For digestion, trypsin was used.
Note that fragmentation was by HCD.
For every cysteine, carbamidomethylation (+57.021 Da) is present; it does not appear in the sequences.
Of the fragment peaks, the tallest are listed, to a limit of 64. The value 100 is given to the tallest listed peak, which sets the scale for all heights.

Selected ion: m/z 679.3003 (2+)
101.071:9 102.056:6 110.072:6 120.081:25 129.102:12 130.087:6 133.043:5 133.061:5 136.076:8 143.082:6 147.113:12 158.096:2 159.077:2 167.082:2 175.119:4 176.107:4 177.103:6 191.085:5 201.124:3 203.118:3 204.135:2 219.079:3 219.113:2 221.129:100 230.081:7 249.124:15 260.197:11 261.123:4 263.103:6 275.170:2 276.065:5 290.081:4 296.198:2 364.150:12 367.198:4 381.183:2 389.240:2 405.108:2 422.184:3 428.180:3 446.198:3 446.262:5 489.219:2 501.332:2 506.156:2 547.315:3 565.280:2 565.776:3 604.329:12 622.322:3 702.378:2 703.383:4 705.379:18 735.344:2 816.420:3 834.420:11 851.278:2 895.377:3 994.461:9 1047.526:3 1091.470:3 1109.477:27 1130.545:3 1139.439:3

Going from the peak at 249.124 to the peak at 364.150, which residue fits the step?
Subtraction gives 115.026, which matches the residue mass of aspartate (D) (115.027).

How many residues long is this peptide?
12 amino acid residues.

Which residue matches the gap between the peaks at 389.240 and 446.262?
The gap comes to 57.022. The residue that fits is glycine (G), residue mass 57.021.

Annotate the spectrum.
221.129 [a2] | 1109.477 [y10] | 120.081 [immonium F] | 705.379 [y7] | 249.124 [b2] | 604.329 [y6] | 129.102 [y1-H2O] | 147.113 [y1] | 364.150 [b3] | 834.420 [y8] | 260.197 [y2] | 994.461 [y9] | 263.103 [FD internal] | 130.087 [y1-NH3] | 102.056 [immonium E] | 446.262 [y4] | 276.065 [DC internal] | 133.043 [immonium C(cam)] | 290.081 [CE internal] | 547.315 [y5] | 816.420 [y8-H2O] | 1091.470 [y10-H2O] | 405.108 [DCE internal] | 159.077 [TG internal] | 506.156 [DCET internal] | 489.219 [y9-NH3++] | 389.240 [y3]

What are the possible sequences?
#1 TFDCETGTGEIK: secure

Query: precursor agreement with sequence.
The m/z should be 679.3006 in theory, so the error is -0.5 ppm.

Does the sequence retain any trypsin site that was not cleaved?
Count: 0.

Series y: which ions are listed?
y1, y2, y3, y4, y5, y6, y7, y8, y9 and y10.

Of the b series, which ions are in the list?
b2 and b3.